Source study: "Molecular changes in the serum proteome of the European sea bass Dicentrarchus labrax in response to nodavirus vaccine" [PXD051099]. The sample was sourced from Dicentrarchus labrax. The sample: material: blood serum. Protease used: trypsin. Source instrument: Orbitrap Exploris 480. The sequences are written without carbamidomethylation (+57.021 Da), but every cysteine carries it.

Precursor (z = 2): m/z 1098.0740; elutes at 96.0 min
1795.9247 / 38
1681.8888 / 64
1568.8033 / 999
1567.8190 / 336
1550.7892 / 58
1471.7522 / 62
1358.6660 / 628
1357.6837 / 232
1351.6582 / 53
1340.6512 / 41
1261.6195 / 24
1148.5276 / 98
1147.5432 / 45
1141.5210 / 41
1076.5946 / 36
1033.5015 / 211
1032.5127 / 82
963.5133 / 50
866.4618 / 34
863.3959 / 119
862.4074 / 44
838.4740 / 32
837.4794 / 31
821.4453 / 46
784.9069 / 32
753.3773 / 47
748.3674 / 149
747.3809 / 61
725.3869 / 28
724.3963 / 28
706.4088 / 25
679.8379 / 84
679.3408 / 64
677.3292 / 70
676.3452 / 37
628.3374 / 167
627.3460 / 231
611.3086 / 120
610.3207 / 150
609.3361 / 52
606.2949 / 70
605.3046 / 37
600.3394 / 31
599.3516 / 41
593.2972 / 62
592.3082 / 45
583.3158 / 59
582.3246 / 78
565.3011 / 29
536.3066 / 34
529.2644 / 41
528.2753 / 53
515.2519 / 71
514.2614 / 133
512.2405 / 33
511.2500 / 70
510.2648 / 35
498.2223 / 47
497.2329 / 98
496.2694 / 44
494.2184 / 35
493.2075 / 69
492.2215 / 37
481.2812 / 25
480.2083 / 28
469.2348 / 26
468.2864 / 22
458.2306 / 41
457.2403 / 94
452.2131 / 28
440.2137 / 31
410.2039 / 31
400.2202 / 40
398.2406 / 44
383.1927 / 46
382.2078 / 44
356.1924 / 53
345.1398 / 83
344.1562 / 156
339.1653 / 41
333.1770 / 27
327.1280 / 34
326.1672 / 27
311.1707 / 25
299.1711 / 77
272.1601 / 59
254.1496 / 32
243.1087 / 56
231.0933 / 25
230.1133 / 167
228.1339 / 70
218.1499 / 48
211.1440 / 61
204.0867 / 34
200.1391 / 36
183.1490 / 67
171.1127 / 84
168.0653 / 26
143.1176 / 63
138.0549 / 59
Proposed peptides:
  AVTQNLPLPLDGIDAALCN[+0.9840]AK - very high
Modifications: deamidation on N19 | Elemental formula: C95H159N25O32S | Precursor error: +1.4 ppm | Share of listed intensity explained: 62% | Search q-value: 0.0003 | Measured neutral mass: 2194.133 Da | Order not fixed by the main ion series: A1-V2, G12-I13, A20-K21
Fragment annotation:
a2+: 143.12
b2+: 171.11
int LP-CO: 183.15
y2-H2O+: 200.14
int LP: 211.14
y2+: 218.15
int NL: 228.13
int TQ: 230.11
int QN: 243.11
b3-H2O+: 254.15
b3+: 272.16
y3+: 333.18
int TQN: 344.16
int QNL: 356.19
b4-H2O+: 382.21
b4-NH3+: 383.19
b4+: 400.22
int TQNL: 457.24
y4+: 493.21
b5-NH3+: 497.23
b5+: 514.26
int PLPLD: 536.31
a6+: 599.35
y5+: 606.29
b6-H2O+: 609.34
b6-NH3+: 610.32
int PLDGID: 611.31
b6+: 627.35
y6+: 677.33
y13++: 679.84
b7+: 724.40
y7+: 748.37
y15++: 784.91
b8+: 837.48
y8+: 863.40
y10+: 1033.50
y11+: 1148.53
y12+: 1261.62
y13-H2O+: 1340.65
y13+: 1358.67
y14+: 1471.75
y15-H2O+: 1550.79
y15+: 1568.80
y16+: 1681.89
y17+: 1795.92